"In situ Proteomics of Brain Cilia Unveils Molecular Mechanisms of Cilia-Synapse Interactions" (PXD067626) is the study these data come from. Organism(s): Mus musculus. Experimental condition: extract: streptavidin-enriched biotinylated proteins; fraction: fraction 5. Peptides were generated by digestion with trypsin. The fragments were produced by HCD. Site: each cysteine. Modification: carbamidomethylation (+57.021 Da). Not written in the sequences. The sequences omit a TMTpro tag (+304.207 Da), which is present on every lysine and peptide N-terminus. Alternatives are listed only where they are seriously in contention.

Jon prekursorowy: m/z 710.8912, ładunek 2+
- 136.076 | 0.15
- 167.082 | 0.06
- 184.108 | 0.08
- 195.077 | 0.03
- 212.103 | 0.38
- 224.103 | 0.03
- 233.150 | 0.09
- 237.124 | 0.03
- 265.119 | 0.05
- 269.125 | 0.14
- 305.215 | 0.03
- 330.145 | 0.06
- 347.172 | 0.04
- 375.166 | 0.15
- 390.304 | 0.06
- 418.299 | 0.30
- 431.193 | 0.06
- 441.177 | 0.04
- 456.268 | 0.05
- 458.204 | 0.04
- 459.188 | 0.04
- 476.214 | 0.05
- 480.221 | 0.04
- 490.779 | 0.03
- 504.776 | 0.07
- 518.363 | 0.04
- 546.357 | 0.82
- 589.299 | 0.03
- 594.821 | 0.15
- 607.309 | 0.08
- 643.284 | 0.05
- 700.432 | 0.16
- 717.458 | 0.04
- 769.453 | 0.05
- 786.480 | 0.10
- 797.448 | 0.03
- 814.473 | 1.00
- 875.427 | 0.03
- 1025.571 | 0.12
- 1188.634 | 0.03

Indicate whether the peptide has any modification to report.
The answer is no.

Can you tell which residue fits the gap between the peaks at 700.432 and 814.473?
With a residue mass of 114.043, asparagine (N) matches the gap of 114.041.

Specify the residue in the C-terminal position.
It is leucine or isoleucine (L/I).

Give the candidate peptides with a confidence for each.
IQPGNPNYTL (secure)

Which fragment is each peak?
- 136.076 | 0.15 imm(Y)
- 167.082 | 0.06 ?
- 184.108 | 0.08 internal NP-CO
- 195.077 | 0.03 ?
- 212.103 | 0.38 internal NP
- 224.103 | 0.03 ?
- 233.150 | 0.09 y2+
- 237.124 | 0.03 internal YT-CO
- 265.119 | 0.05 internal YT
- 269.125 | 0.14 internal PGN
- 305.215 | 0.03 intact tag
- 330.145 | 0.06 ?
- 347.172 | 0.04 ?
- 375.166 | 0.15 internal PNY
- 390.304 | 0.06 a1+
- 418.299 | 0.30 b1+
- 431.193 | 0.06 ?
- 441.177 | 0.04 ?
- 456.268 | 0.05 ?
- 458.204 | 0.04 ?
- 459.188 | 0.04 ?
- 476.214 | 0.05 internal PNYT
- 480.221 | 0.04 internal PGNPN
- 490.779 | 0.03 ?
- 504.776 | 0.07 ?
- 518.363 | 0.04 a2+
- 546.357 | 0.82 b2+
- 589.299 | 0.03 y5-H2O+
- 594.821 | 0.15 ?
- 607.309 | 0.08 y5+
- 643.284 | 0.05 internal PGNPNY
- 700.432 | 0.16 b4+
- 717.458 | 0.04 ?
- 769.453 | 0.05 ?
- 786.480 | 0.10 a5+
- 797.448 | 0.03 b5-NH3+
- 814.473 | 1.00 b5+
- 875.427 | 0.03 y8+
- 1025.571 | 0.12 b7+
- 1188.634 | 0.03 b8+

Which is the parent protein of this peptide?
AP-2 complex subunit beta (Ap2b1, Q9DBG3), residues 905 to 914.

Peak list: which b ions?
b1, b2, b4, b5, b7 and b8.

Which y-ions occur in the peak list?
y2, y5 and y8.

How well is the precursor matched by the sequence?
The m/z calculates to 710.8914, so the error is -0.3 ppm.